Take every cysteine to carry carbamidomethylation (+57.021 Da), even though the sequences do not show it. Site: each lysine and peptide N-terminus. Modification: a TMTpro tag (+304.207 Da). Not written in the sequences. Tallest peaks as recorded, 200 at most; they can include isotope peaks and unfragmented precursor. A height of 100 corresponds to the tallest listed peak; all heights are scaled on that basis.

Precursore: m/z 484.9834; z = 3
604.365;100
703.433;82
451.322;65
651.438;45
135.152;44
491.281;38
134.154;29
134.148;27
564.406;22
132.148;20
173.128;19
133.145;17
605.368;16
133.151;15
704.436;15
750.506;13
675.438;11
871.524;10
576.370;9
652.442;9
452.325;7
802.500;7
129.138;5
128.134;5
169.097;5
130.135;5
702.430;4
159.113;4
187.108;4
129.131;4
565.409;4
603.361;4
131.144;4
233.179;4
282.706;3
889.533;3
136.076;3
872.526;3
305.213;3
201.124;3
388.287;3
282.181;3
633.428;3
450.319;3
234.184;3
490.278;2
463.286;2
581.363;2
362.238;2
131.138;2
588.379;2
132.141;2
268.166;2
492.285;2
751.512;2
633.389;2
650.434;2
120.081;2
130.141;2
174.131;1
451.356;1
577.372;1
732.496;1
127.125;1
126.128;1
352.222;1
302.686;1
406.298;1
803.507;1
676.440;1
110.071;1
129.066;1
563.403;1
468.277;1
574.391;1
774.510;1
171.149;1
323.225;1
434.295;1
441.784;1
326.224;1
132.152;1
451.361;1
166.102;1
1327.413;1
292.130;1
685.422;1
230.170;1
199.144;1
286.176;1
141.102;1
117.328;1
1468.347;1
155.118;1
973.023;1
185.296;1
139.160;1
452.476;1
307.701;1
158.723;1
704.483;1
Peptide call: GELVVSLK
Reliability: 90%
Modifications: only the fixed ones
Formula: C54[13C]14H119N11[15N]4O18
Calculated mass: 1451.9209 Da
Cleavages seen: 7 of 7
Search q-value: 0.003
Protein: Synaptotagmin-like protein 4 (Sytl4, Q9R0Q1)
Species: Mus musculus
Observed mass: 1451.928 Da
Peak identities: tag reporter = 126.13, tag reporter = 127.13, tag reporter = 128.13, tag reporter = 129.13, tag reporter = 129.14, tag reporter = 130.14, tag reporter = 130.14, tag reporter = 131.14, tag reporter = 131.14, tag reporter = 132.14, tag reporter = 132.15, tag reporter = 132.15, tag reporter = 133.15, tag reporter = 133.15, tag reporter = 134.15, tag reporter = 134.15, tag reporter = 135.15, int. VS-CO = 159.11, int. VS-H2O = 169.10, int. VV-CO = 171.15, int. SL-CO = 173.13, int. SL-CO isotope = 174.13, int. VS = 187.11, int. VV = 199.14, int. SL = 201.12, int. VVS-H2O = 268.17, y2 2+ = 282.71, int. VVS = 286.18, cleaved tag = 305.21, y3 2+ = 326.22, b1 = 362.24, y1-NH3 = 434.30, y1 = 451.32, y1 isotope = 452.33, a2 = 463.29, b2 = 491.28, b2 isotope = 492.29, y2 = 564.41, y2 isotope = 565.41, a3 = 576.37, a3 isotope = 577.37, b3 = 604.37, b3 isotope = 605.37, y3-H2O = 633.43, y3 = 651.44, y3 isotope = 652.44, a4 = 675.44, a4 isotope = 676.44, b4-H2O = 685.42, b4 = 703.43, b4 isotope = 704.44, y4-H2O = 732.50, y4 = 750.51, y4 isotope = 751.51, a5 = 774.51, b5 = 802.50, b5 isotope = 803.51, b6-H2O = 871.52, b6-H2O isotope = 872.53, b6 = 889.53

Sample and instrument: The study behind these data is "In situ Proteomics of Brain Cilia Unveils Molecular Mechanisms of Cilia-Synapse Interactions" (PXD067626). The specimen is from Mus musculus. Experimental condition: extract: streptavidin-enriched biotinylated proteins; fraction: fraction 6. The enzyme used for digestion was trypsin. Note that fragmentation was by HCD.